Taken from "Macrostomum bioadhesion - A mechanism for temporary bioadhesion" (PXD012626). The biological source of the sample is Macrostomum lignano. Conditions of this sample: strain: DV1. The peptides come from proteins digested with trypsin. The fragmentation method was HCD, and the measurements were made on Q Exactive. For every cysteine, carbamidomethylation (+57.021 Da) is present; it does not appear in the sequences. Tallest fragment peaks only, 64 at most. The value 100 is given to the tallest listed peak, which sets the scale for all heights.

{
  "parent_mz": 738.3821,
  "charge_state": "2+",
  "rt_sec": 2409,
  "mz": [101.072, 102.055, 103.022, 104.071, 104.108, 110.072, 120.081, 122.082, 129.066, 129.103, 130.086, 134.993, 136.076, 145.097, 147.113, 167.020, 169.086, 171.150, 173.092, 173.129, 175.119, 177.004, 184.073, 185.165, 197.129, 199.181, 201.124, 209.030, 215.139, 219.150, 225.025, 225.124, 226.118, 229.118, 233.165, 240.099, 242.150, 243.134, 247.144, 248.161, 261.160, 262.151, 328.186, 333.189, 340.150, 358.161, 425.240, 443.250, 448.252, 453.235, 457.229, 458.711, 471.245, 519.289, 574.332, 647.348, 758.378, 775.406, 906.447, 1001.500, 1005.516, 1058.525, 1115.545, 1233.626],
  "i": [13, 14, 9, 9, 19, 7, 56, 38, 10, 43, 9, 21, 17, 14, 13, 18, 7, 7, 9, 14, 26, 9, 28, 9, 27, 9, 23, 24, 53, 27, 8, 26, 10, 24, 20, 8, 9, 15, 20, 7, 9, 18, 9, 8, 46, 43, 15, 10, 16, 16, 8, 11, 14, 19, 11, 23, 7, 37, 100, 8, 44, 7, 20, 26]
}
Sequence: EIDLVMQQASVSR 0.99
Theoretical neutral mass: 1474.7450 Da
Precursor error: +3.2 ppm
Intensity explained: 51%
Backbone bonds with an ion: 11 of 12
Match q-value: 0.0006
Precursor neutral mass: 1474.750 Da
Order not fixed by the main ion series: E1-I2
Assigned peaks:
mz,ion
101.072,Imm-Q
102.055,a(1)
175.119,y(1)
201.124,int(ID-CO)
215.139,a(2)
225.124,b(2)-H2O
229.118,int(ID)
243.134,b(2)
262.151,y(2)
328.186,int(DLV)
340.150,b(3)-H2O
358.161,b(3)
443.250,a(4)
448.252,y(4)
453.235,b(4)-H2O
471.245,b(4)
519.289,y(5)
647.348,y(6)
758.378,y(7)-NH3
775.406,y(7)
906.447,y(8)
1005.516,y(9)
1115.545,b(10)
1233.626,y(11)
Probably mixed in: FVIGGPQSDAGLTGR/2 at m/z 737.89, with b(2) 247.144, y(3) 333.189, y(6) 574.332, y(10) 1001.500, y(11) 1058.525